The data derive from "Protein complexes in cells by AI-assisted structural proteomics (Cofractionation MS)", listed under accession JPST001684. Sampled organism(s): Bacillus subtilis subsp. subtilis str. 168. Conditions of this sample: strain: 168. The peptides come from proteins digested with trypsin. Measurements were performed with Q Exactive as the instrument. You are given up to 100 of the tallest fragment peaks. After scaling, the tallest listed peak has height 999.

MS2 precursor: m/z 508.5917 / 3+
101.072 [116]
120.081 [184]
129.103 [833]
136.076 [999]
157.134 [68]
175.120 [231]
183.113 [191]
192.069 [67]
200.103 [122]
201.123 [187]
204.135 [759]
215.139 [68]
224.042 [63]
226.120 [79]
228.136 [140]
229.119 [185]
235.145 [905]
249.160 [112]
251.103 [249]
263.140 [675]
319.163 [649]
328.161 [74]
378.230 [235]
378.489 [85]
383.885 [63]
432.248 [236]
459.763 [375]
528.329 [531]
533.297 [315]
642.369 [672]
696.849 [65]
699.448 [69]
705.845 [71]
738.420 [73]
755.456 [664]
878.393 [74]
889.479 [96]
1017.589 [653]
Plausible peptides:
#1 IDYDKNEITLN[Deamidated]GK: 99%
Precursor neutral mass: 1522.753 Da
Order not fixed by the main ion series: Y3-E7, G12-K13
Ion assignments: 204.14 -> y2, 319.16 -> y3, 432.25 -> y4, 533.30 -> y5, 705.85 -> y12(2+), 229.12 -> b2, 878.39 -> b7, 129.10 -> y1-H2O, 201.12 -> a2, 136.08 -> immonium Y